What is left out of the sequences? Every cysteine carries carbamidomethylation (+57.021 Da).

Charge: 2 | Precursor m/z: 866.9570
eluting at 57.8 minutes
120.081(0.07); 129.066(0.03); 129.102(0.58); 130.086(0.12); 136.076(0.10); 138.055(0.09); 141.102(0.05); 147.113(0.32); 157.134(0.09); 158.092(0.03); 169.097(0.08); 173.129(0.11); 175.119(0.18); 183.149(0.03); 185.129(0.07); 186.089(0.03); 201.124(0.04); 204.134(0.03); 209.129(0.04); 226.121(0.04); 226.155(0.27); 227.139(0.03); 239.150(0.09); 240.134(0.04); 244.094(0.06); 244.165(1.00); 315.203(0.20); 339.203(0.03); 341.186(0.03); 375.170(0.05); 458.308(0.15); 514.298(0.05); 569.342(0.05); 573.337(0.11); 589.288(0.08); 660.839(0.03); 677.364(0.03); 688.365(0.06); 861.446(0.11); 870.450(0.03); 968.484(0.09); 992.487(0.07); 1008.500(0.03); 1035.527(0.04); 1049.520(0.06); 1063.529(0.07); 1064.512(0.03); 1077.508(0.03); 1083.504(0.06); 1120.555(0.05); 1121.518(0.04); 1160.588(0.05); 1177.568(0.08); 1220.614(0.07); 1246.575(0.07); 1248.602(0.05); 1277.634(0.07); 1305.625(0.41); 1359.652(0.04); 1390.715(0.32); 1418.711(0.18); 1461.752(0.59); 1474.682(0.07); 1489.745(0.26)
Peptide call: AIIDRYEMAGGAGLAPK
Confidence: 0.99
Not ruled out: none found
Mods: none; Molecular formula: C76H125N21O23S; Monoisotopic mass: 1731.8978 Da; Explained intensity: 74%
Peak labels: 147.113 y1, 244.165 y2, 315.203 y3, 660.839 y13^2+, 185.129 b2, 569.342 b5, 861.446 b7, 992.487 b8, 1063.529 b9, 1120.555 b10, 1177.568 b11, 589.288 b11^2+, 1248.602 b12, 1305.625 b13, 1418.711 b14, 1489.745 b15, 129.102 y1-18, 130.086 y1-17, 226.155 y2-18, 227.139 y2-17, 157.134 a2, 1035.527 a9, 1220.614 a12, 1277.634 a13, 1390.715 a14, 1461.752 a15, 129.066 internal AG, 141.102 internal AP-28, 169.097 internal AP, 186.089 internal AGG, 339.203 internal GLAP, 136.076 imm. Y
Looks chimeric with: MKDLYDYQYPIER, 2+, precursor 867.41. Ions: 175.119 y1, 375.170 b3, 514.298 y4, 677.364 y5, 968.484 y7, 1083.504 y8, 1246.575 y9, 1359.652 y10, 1474.682 y11

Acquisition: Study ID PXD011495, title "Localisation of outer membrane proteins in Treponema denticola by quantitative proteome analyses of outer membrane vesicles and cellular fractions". Taxon: Treponema denticola ATCC 35405. Sample details: strain: ATCC 35405. The protein sample was treated with trypsin for digestion. Instrument used: Q Exactive.